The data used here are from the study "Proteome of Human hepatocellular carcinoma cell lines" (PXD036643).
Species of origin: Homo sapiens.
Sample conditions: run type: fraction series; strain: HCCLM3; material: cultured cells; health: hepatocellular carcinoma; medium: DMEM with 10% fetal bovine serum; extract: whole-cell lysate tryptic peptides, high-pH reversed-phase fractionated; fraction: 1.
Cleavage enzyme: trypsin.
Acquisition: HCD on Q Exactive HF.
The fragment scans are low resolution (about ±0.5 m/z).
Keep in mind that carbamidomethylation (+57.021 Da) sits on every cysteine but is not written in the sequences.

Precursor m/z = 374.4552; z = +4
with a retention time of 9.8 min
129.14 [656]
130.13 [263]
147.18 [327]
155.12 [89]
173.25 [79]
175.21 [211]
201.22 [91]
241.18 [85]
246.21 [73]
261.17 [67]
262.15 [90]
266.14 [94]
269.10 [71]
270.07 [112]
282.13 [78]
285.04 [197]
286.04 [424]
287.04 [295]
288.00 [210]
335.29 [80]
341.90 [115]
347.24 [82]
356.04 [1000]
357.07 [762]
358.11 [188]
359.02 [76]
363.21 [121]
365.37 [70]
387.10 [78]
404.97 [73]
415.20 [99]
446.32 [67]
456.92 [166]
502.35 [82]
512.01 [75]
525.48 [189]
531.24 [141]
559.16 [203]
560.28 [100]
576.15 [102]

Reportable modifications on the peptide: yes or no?
No.

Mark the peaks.
129.14 → a1 or y1-H2O
147.18 → y1
246.21 → y2
269.10 → b2-NH3
286.04 → b2
347.24 → y3
356.04 → y7++
387.10 → a3
404.97 → y8++
415.20 → b3
446.32 → y4
456.92 → b9++
502.35 → b4
525.48 → b10++
559.16 → b5
560.28 → b5 13C

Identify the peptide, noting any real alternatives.
REESGKPGAHVTVK
Est. probability: 99%
Other possibilities: none

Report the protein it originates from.
Heterogeneous nuclear ribonucleoproteins A2/B1 (HNRNPA2B1, P22626), residues 99 to 112.

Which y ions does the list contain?
y1, y2, y3, y4, y7 and y8.

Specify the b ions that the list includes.
b2, b3, b4, b5, b9 and b10.

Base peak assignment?
m/z: 356.04 | Ion: y7++ | Description: the last 7 residues (GAHVTVK), charge 2+